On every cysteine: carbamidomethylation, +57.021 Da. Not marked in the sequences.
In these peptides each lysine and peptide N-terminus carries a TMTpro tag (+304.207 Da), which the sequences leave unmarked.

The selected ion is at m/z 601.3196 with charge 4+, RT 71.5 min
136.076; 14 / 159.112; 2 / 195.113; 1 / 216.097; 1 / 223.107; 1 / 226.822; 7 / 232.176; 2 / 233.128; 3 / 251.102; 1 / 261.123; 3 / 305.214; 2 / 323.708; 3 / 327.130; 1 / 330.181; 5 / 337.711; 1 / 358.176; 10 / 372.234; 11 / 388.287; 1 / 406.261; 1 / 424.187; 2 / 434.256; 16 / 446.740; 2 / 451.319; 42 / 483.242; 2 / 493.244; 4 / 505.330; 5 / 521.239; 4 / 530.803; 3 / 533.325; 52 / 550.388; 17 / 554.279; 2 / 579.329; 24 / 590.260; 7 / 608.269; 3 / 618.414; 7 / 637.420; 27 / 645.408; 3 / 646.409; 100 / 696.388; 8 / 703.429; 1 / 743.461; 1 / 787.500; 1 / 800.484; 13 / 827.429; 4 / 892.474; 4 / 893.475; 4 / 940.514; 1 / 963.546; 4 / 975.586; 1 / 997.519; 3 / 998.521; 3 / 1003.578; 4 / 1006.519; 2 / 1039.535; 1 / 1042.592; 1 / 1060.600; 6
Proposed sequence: VEYMLQSQINPQLAGHGGR [very likely, 90%]
PTMs: only the fixed ones; Molecular formula: C98[13C]7H169N29[15N]2O31S; Calculated mass: 2401.2497 Da; Precursor error: -0.2 ppm; Matched intensity: 22%; Neutral mass: 2401.249 Da; Residues whose order the peaks leave open: V1-E2, Q6-I9, P11-L13, G15-R19
Labelled peaks:
Imm-Y: 136.076
cleaved tag: 305.214
y9++: 446.740
y5+: 483.242
a2+: 505.330
b2+: 533.325
y6+: 554.279
b3+: 696.388
b4+: 827.429
y9+: 892.474
y9+ M+1: 893.475
b5+: 940.514
y10+: 1006.519
Probable second peptide in the scan: EVIPPYYSVK, charge 3, m/z 601.69; its peaks: y1+ 451.319, y2+ 550.388, y3+ 637.420, b3+ 646.409, b4+ 743.461, y4+ 800.484, y5+ 963.546, b6+ 1003.578, y6+ 1060.600

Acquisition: Cleavage enzyme: trypsin. MS used: Orbitrap Fusion Lumos.